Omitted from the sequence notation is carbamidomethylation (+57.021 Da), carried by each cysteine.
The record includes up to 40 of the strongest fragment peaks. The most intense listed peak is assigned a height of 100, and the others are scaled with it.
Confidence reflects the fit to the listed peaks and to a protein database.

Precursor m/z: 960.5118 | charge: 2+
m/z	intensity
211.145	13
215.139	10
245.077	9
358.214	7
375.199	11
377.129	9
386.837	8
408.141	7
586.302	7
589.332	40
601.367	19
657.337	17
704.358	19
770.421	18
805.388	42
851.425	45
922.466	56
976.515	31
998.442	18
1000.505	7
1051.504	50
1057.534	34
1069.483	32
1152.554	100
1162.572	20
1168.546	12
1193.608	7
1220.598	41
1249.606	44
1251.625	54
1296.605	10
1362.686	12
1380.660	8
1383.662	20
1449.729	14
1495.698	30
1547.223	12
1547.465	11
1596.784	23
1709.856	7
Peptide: LPIFSISGEPYN[Deamidated]ELLAR, probability 95%
Elemental formula: C89H138N20O27; Explained intensity: 19%; Backbone bonds with an ion: 8 of 16; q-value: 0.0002; Protein match: V-type ATP synthase beta chain (atpB, A0A0B7GT84); Precursor neutral mass: 1919.009 Da
Annotated peaks: b2+ at 211.145, y5+ at 601.367, y8+ at 976.515, y10+ at 1162.572, y11+ at 1249.606, y12+ at 1362.686, y13+ at 1449.729, y14+ at 1596.784, y15+ at 1709.856

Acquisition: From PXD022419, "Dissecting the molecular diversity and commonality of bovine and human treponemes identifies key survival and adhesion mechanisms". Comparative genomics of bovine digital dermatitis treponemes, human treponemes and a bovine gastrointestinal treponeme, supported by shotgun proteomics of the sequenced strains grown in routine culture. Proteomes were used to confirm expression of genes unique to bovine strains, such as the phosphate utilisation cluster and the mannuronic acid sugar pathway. Recorded for this sample: organism: Treponema phagedenis; material: cell pellet. Digestion was done with trypsin. Instrument used: Q Exactive.